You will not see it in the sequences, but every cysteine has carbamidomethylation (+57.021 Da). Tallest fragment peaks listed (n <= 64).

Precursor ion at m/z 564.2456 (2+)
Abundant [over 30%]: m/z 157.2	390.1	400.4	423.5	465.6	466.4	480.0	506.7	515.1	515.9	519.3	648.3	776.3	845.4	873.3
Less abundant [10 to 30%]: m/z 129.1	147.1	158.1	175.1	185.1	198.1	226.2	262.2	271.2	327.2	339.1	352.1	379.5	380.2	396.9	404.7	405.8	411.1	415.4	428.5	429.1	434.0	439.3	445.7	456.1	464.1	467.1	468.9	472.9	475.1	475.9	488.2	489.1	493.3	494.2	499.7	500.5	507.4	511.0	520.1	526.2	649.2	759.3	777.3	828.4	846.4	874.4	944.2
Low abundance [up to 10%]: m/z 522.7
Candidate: ALS(+79.97)QEEQSR
Confidence in the match: 99%
PTMs: phosphorylation on S3
Intensity explained: 42%
Protein: Bromodomain-containing factor 1 (BDF1, P35817)
Taxon: Saccharomyces cerevisiae
Neutral mass: 1126.477 Da
Order not fixed by the main ion series: A1-L2
Explained peaks:
157.2	a2 or y1-H2O
175.1	y1
185.1	b2
262.2	y2
352.1	b3
390.1	y3
423.5	y7-H3PO4²⁺
480.0	y8-H3PO4²⁺ or b4
515.1	precursor-H3PO4²⁺
519.3	y4
520.1	y4 M+1
648.3	y5
649.2	y5 M+1
759.3	y6-NH3
776.3	y6
777.3	y6 M+1
845.4	y7-H3PO4
846.4	y7-H3PO4 M+1

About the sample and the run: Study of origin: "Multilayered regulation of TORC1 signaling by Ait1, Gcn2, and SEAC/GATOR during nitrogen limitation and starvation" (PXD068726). Derived from Saccharomyces cerevisiae. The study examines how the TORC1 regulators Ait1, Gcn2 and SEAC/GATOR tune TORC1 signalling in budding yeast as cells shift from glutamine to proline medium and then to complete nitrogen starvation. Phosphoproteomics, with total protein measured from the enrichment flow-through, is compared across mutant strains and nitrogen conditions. Cleavage enzyme: trypsin. MS instrument: Orbitrap Fusion Lumos. Fragments were measured at unit resolution, so match them within 0.5 m/z.